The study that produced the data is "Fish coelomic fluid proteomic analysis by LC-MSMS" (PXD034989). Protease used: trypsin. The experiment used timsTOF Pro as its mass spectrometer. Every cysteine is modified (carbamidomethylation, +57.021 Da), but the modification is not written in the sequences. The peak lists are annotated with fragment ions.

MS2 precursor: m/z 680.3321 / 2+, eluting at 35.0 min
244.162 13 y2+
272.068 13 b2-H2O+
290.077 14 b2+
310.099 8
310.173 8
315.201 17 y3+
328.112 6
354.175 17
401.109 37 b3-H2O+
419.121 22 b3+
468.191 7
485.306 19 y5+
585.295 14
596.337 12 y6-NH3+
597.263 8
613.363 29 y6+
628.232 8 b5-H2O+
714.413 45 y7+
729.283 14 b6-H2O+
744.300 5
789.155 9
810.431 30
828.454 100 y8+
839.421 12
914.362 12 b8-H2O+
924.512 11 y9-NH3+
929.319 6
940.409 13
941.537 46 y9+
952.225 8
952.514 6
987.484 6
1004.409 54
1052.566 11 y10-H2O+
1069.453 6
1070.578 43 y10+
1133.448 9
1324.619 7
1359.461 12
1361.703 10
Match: ECELNTQGLAPK
Estimated probability: 99%
Elemental formula: C56H94N16O21S; Calculated monoisotopic mass: 1358.6500 Da; Backbone bonds with an ion: 8 of 11; Measured neutral mass: 1358.650 Da; Residues whose order the peaks leave open: E1-C2, G8-L9, P11-K12